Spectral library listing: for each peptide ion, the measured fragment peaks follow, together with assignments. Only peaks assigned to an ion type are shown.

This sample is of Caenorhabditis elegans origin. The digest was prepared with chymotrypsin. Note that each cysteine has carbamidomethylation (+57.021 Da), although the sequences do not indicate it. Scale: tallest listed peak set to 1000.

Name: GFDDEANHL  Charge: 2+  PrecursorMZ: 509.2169
110.071|96 = imm(H)
120.081|482 = imm(F)
132.102|12 = y1
177.102|1000 = a2
203.066|20 = int. DD-CO
205.097|182 = b2
224.114|26 = int. NH-CO
231.061|44 = int. DD
235.108|23 = int. FD-CO
245.077|25 = int. DE
251.151|43 = y2-H2O
252.110|63 = int. NH
263.103|48 = int. FD
269.161|293 = y2
320.125|36 = b3
323.147|40 = int. ANH
360.104|44 = int. DDE
365.194|12 = y3-H2O
366.178|53 = y3-NH3
383.204|93 = y3
431.142|28 = int. DDEA
435.160|13 = b8-NH3^2+
436.231|14 = y4-H2O
437.215|55 = y4-NH3
452.190|24 = int. EANH
454.241|86 = y4
565.274|62 = y5-H2O
583.284|73 = y5
680.301|16 = y6-H2O
681.285|37 = y6-NH3
698.311|93 = y6
795.327|47 = y7-H2O
813.338|210 = y7
Est. probability: 0.99

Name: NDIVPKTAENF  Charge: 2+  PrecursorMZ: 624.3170
120.081|300 = imm(F)
155.081|34 = int. TA-H2O
166.086|167 = y1
173.092|39 = int. TA
197.129|44 = int. VP
201.124|93 = int. DI-CO
202.083|253 = a2
212.067|46 = b2-H2O
226.155|350 = int. PK
229.119|56 = int. DI
230.077|1000 = b2
244.093|51 = int. EN
263.103|79 = y2-NH3
280.129|125 = y2
284.125|101 = int. TAE-H2O
302.135|35 = int. TAE
315.167|137 = a3
325.151|93 = b3-H2O
325.224|45 = int. VPK
327.203|104 = int. PKT
343.162|968 = b3
398.241|115 = int. PKTA
416.179|33 = int. TAEN
426.272|52 = int. VPKT
442.231|50 = b4
527.284|281 = int. PKTAE
581.259|58 = y5
641.326|227 = int. PKTAEN
709.353|87 = y6
788.396|93 = y7-H2O
789.379|250 = y7-NH3
806.406|753 = y7
888.440|78 = y8-NH3
905.472|252 = y8
Est. probability: 0.99

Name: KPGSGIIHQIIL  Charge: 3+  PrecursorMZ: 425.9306
132.101|436 = y1
226.154|79 = b2
245.186|47 = y2
265.166|31 = b3-H2O
299.135|46 = int. PGSG
379.208|100 = int. IHQ
387.219|39 = b8-NH3^2+
412.219|63 = int. PGSGI
450.755|51 = b9-H2O^2+
512.319|32 = a6
525.302|98 = int. PGSGII
540.314|97 = b6
625.403|77 = a7
635.388|37 = b7-H2O
653.398|468 = b7
762.463|66 = a8
772.451|55 = b8-H2O
790.455|1000 = b8
890.521|151 = a9
901.494|129 = b9-NH3
918.516|805 = b9
1003.602|94 = a10
1031.605|33 = b10
Est. probability: 0.99

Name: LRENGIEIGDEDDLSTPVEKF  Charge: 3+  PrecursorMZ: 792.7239
166.086|19 = y1
169.134|78 = int. PV-CO
173.056|45 = int. GD
197.129|112 = int. PV
199.108|16 = int. TP
201.123|24 = int. LS
217.082|31 = int. DE-CO
227.066|26 = int. DE-H2O
229.119|27 = int. DL
240.134|242 = int. EK-H2O
245.077|83 = int. DE
253.166|40 = b2-NH3
258.145|55 = int. EK
270.193|21 = b2
277.155|21 = y2-NH3
286.140|45 = int. IGD
294.182|170 = y2
298.177|33 = int. TPV
302.099|35 = int. GDE
326.172|190 = int. PVE
342.094|41 = int. DED-H2O
360.105|45 = int. DED
399.234|19 = b3
405.214|63 = y3-H2O
415.183|54 = int. EIGD
417.126|43 = int. GDED
423.225|108 = y3
427.219|38 = int. TPVE
454.267|153 = int. PVEK
475.132|31 = int. DEDD
513.279|32 = b4
522.295|23 = y4
542.306|29 = a5
553.275|22 = b5-NH3
570.301|179 = b5
601.336|23 = y5-H2O
619.346|491 = y5
655.390|214 = a6
666.359|18 = b6-NH3
683.386|279 = b6
702.382|19 = y6-H2O
720.395|105 = y6
784.434|184 = a7
794.417|25 = b7-H2O
795.403|39 = b7-NH3
807.427|140 = y7
812.428|1000 = b7
897.519|85 = a8
920.512|59 = y8
925.512|226 = b8
954.537|19 = a9
982.534|118 = b9
1035.538|60 = y9
1079.553|19 = b10-H2O
1097.560|208 = b10
1150.563|64 = y10
1226.603|35 = b11
1279.605|22 = y11
1341.630|49 = b12
1394.640|21 = y12
1433.642|16 = y13-H2O
1438.649|41 = b13-H2O
1451.655|75 = y13
1456.658|238 = b13
1564.741|16 = y14
Est. probability: 0.99

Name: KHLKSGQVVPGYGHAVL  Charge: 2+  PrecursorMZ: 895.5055
249.135|84 = b2-NH3
266.125|149 = int. GHA
266.161|218 = b2
273.119|81 = int. SGQ
285.155|48 = int. GQV
308.172|89 = int. HAV
318.145|68 = int. PGY
358.150|77 = int. YGH
361.235|159 = b3-H2O
365.194|74 = int. GHAV
372.188|96 = int. SGQV
379.246|416 = b3
439.267|125 = y4
496.289|148 = y5
507.338|101 = b4
512.225|360 = int. PGYGH
583.263|636 = int. PGYGHA
771.415|70 = b15-H2O^2+
779.452|70 = b7
813.426|1000 = y8
829.961|103 = b16^2+
850.524|69 = a8
878.521|277 = b8
912.494|89 = y9
949.591|97 = a9
959.578|52 = b9-H2O
977.590|781 = b9
1283.671|107 = y13
1351.749|407 = b13
1393.756|60 = y14-H2O
1411.768|113 = y14
1488.809|235 = b14
1524.850|110 = y15
1559.846|265 = b15
Est. probability: 0.99